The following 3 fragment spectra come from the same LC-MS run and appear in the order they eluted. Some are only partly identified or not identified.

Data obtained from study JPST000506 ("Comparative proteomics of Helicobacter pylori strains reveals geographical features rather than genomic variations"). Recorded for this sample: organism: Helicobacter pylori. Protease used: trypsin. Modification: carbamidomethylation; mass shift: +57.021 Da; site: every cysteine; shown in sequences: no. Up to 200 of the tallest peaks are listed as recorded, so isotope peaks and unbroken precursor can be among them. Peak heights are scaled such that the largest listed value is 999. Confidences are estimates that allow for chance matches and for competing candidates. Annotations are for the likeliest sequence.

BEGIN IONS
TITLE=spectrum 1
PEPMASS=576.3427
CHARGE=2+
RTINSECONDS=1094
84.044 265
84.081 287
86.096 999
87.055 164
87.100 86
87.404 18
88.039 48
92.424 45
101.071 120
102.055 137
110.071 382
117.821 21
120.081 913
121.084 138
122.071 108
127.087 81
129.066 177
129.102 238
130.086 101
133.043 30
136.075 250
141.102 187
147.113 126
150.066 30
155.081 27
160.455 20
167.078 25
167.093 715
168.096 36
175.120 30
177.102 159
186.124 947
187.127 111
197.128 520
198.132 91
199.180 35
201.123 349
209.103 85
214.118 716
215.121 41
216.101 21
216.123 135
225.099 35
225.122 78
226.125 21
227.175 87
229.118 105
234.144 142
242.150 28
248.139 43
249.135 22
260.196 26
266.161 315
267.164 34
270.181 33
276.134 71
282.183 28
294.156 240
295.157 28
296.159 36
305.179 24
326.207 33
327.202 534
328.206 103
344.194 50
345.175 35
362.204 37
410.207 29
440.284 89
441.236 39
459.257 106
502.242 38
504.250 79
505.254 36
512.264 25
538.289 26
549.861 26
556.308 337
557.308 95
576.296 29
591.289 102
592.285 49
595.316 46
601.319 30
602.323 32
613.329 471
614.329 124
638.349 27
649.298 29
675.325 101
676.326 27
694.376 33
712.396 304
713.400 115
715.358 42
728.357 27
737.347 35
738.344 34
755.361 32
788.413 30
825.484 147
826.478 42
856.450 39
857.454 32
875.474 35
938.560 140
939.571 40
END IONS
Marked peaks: 84.044 (immonium E-H2O); 84.081 (immonium K-NH3); 86.096 (immonium L/I); 87.100 (immonium L/I+i); 102.055 (immonium E); 110.071 (immonium H); 129.102 (y1-H2O); 130.086 (y1-NH3); 147.113 (y1); 234.144 (y2); 270.181 (int. IGV); 327.202 (b4); 328.206 (b4+i); 440.284 (b5); 694.376 (y6-H2O); 712.396 (y6); 713.400 (y6+i); 825.484 (y7)
Peptide call: GIGVIEHVLSK
Assignment confidence: 85%

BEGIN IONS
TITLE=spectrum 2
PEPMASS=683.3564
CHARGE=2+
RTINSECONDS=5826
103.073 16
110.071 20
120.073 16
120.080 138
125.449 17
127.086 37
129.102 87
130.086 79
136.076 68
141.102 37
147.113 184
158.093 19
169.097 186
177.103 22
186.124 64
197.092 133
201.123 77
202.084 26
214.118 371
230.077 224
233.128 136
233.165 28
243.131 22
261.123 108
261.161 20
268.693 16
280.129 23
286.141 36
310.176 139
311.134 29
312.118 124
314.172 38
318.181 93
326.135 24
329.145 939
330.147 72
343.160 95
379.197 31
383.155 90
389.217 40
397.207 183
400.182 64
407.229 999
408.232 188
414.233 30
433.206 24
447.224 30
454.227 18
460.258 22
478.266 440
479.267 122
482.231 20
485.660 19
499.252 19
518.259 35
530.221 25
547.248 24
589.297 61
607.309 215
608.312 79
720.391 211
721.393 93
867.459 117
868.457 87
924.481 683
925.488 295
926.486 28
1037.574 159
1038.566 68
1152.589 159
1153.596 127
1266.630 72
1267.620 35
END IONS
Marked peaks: 120.080 (immonium F); 129.102 (y1-H2O); 130.086 (y1-NH3); 136.076 (immonium Y); 141.102 (int. AP-CO); 147.113 (y1); 169.097 (int. AP); 186.124 (a2); 197.092 (b2-NH3); 214.118 (b2); 230.077 (int. ND); 233.128 (int. PY-CO); 233.165 (int. FI-CO); 243.131 (int. IE); 261.123 (int. PY); 261.161 (int. FI); 286.141 (int. DLG); 310.176 (y2); 311.134 (b3-H2O); 312.118 (b3-NH3); 314.172 (int. IEA); 318.181 (int. LGF); 329.145 (b3); 330.147 (b3+i); 343.160 (int. NDL); 389.217 (y3-H2O); 400.182 (int. NDLG); 407.229 (y3); 408.232 (y3+i); 433.206 (int. DLGF); 447.224 (int. GFIE); 454.227 (y8-NH3²⁺); 460.258 (y4-H2O); 478.266 (y4); 479.267 (y4+i); 499.252 (b5); 589.297 (y5-H2O); 607.309 (y5); 608.312 (y5+i); 720.391 (y6); 721.393 (y6+i); 867.459 (y7); 868.457 (y7+i); 924.481 (y8); 925.488 (y8+i); 926.486 (y8+2i); 1037.574 (y9); 1152.589 (y10); 1153.596 (y10+i); 1266.630 (y11)
Peptide call: VNDLGFIEAPYK
Assignment confidence: 99%

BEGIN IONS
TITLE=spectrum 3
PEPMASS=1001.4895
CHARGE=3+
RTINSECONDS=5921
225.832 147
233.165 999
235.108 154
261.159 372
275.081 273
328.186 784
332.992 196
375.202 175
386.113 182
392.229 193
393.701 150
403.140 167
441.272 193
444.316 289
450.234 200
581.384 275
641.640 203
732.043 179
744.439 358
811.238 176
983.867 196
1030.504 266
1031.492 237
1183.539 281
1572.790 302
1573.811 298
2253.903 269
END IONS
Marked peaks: 233.165 (a2); 261.159 (b2); 375.202 (b3); 403.140 (int. NCQ); 444.316 (y4); 744.439 (y6)
Peptide call: LFNCQFANVQAHSGSQANNAVYHALLK
Assignment confidence: 60%